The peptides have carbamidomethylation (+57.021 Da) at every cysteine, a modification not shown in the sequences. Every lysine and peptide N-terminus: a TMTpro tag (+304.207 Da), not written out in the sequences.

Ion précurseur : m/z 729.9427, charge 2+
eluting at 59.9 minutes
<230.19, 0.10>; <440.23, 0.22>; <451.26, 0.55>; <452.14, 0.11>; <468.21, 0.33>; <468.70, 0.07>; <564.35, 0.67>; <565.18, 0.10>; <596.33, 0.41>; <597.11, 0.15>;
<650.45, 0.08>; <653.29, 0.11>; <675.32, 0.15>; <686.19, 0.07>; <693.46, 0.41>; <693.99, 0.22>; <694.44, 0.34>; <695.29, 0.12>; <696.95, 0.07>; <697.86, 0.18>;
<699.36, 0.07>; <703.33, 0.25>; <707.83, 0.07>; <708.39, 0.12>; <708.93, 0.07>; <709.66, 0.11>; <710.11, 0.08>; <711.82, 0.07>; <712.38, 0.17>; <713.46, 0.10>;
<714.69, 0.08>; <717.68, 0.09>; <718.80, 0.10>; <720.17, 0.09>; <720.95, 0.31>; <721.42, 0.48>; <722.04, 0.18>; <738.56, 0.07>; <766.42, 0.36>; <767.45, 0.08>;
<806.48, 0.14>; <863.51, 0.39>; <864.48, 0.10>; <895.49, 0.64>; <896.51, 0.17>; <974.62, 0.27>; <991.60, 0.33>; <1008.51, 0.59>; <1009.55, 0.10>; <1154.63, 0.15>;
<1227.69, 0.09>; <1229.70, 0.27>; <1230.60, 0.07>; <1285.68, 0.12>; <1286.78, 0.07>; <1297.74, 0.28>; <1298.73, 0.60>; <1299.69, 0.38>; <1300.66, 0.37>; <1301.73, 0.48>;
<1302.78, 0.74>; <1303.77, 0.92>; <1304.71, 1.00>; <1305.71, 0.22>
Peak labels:
* 451.26 = y1 +K
* 564.35 = y2 +I
* 693.46 = y3 +E
* 806.48 = y4 +L
* 863.51 = y5 +G
* 991.60 = y6 +Q
* 468.21 = b1 +Y
* 596.33 = b2 +Q
* 653.29 = b3 +G
* 766.42 = b4 +L
* 895.49 = b5 +E
* 1008.51 = b6 +I
* 675.32 = y3-H2O
* 974.62 = y6-NH3
* 440.23 = a1
* 738.56 = a4
* 720.95 = prec-H2O²⁺
* 452.14 = y1+i
* 565.18 = y2+i
* 767.45 = b4+i
* 864.48 = y5+i
* 896.51 = b5+i
* 1009.55 = b6+i
Sequences that fit:
1) YQGLEIK (prob. 99%)
PTMs: only the fixed ones | Formula: C55[13C]14H113N11[15N]4O18 | Calculated monoisotopic mass: 1457.8739 Da | Backbone bonds with an ion: 6 of 6 | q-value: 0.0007

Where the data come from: Species: Homo sapiens. Cleaved with trypsin. Frag. method: CID. The fragment scans are low resolution (about ±0.5 m/z).